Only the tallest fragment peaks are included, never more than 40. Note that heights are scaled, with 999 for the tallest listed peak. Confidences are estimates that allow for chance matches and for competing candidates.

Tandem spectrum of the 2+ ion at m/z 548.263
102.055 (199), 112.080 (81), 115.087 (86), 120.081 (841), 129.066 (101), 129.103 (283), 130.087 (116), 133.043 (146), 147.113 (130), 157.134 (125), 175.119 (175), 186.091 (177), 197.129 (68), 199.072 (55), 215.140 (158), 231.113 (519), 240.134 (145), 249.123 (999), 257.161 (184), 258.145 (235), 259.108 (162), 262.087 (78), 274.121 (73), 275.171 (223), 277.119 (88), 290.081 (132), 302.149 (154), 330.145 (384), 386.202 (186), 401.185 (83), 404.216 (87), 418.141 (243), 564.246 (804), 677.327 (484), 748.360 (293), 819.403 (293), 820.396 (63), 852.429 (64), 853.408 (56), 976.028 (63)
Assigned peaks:
102.055 → a1
120.081 → immonium F
129.103 → y1-H2O
130.087 → y1-NH3
133.043 → immonium C(cam)
147.113 → y1
249.123 → a2
257.161 → y2-H2O
258.145 → y2-NH3
259.108 → b2-H2O
262.087 → internal C[+57.0215]E-CO
274.121 → internal IC[+57.0215]
275.171 → y2
277.119 → b2
290.081 → internal C[+57.0215]E
330.145 → b3-H2O
386.202 → y3-H2O
401.185 → b4-H2O
404.216 → y3
418.141 → internal C[+57.0215]EQ
564.246 → y4
677.327 → y5
748.360 → y6
819.403 → y7
Best match: EFAAIC[+57.0215]EQK
Confidence: 0.99
Lower-ranked matches: -
PTMs: carbamidomethylation on C6; Calculated mass: 1094.5066 Da; Bonds covered: 7 of 8; Neutral mass: 1094.511 Da

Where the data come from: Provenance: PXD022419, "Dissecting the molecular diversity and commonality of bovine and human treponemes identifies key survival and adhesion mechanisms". Sample conditions: organism: Treponema pedis; material: cell pellet. Proteins were subjected to digestion with trypsin. Data were collected on Q Exactive.